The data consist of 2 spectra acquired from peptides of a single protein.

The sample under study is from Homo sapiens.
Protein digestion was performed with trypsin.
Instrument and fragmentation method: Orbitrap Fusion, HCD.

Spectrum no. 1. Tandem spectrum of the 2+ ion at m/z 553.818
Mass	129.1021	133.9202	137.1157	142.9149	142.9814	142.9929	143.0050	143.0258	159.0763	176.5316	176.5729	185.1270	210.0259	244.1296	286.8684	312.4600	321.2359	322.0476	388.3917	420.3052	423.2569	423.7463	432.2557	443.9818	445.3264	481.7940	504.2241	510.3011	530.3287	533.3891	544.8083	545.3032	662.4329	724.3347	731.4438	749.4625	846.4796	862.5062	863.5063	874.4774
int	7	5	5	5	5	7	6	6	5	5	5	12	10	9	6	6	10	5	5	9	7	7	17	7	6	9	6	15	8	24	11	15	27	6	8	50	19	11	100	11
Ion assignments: 185.1270 = y1 +R[Label:13C(6)15N(4)], 321.2359 = y2 +K[Label:13C(6)15N(2)], 420.3052 = y3 +V, 533.3891 = y4 +L, 662.4329 = y5 +E, 749.4625 = y6 +S, 863.5063 = y7 +N, 432.2557 = y7^2, 481.7940 = y8^2 +V, 510.3011 = y9^2 +G, 244.1296 = b3 +SGV, 846.4796 = y7-NH3, 423.7463 = y7-NH3^2, 544.8083 = parent-H2O^2, 545.3032 = parent-NH3^2
Leading candidate: SGVNSELVK[Label:13C(6)15N(2)]R[Label:13C(6)15N(4)] (secure, 99%)

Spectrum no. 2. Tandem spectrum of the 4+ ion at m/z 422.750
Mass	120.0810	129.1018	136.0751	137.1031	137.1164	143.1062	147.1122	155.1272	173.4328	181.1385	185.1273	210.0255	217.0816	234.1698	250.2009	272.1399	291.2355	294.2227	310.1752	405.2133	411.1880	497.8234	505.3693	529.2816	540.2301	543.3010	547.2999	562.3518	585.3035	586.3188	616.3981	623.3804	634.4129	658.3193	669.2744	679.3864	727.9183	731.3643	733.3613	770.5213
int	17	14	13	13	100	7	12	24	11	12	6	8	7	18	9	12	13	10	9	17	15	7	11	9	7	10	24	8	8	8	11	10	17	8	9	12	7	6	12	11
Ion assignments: 155.1272 = y1 +K[Label:13C(6)15N(2)], 291.2355 = y2 +K[Label:13C(6)15N(2)], 505.3693 = y4 +TI, 634.4129 = y5 +E, 770.5213 = y6 +K[Label:13C(6)15N(2)], 679.3864 = y11^2, 727.9183 = y12^2 +P, 234.1698 = b2 +K[Label:13C(6)15N(2)]P, 547.2999 = b5 +PTD, 137.1164 = y1-H2O, 616.3981 = y5-H2O, 497.8234 = y8-H2O^2, 529.2816 = b5-H2O, 411.1880 = int PPTD, 540.2301 = int PPTDE, 669.2744 = int PPTDEE
Leading candidate: K[Label:13C(6)15N(2)]PPTDEELK[Label:13C(6)15N(2)]ETIK[Label:13C(6)15N(2)]K[Label:13C(6)15N(2)] (secure, 99%)

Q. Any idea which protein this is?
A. Protein DEK (DEK, P35659).

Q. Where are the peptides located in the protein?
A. SGVNSELVKR (169-178), KPPTDEELKETIKK (318-331).

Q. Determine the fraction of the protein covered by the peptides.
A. Sequence coverage is 6% (24 of 375 residues).